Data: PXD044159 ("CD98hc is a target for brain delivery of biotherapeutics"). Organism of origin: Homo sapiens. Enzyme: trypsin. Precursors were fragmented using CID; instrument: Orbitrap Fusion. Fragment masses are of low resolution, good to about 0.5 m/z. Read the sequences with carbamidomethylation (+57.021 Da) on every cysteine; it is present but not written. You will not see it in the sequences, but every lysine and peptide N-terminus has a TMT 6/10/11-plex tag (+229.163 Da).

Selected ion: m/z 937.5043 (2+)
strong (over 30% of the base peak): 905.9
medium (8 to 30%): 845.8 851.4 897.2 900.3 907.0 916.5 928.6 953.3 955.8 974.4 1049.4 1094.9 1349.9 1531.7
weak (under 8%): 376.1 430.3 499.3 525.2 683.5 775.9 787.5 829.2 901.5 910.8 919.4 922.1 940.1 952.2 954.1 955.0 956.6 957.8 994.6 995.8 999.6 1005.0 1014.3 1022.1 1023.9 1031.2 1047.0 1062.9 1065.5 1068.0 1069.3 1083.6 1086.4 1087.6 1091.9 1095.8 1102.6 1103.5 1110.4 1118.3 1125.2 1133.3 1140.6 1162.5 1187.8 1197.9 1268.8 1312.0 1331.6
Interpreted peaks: 787.5 = y7, 900.3 = y8, 1102.6 = y10, 1331.6 = y12, 1531.7 = y14, 430.3 = b2, 974.4 = b7, 1087.6 = b8, 376.1 = y3-NH3, 525.2 = b3-H2O, 928.6 = parent-H2O++, 901.5 = y8 iso1
Ranking:
1) LSLTQSDISHIGSMR: 0.99
Molecular formula: C76[13C]4H137N22[15N]O26S
Precursor mass error: +0.5 ppm
Backbone bonds with an ion: 6 of 14
Protein match: Core histone macro-H2A.2 (MACROH2A2, Q9P0M6)
Organism: Homo sapiens
Observed mass: 1872.994 Da
Order taken from the database: T4-Q5, S6-D7, S9-R15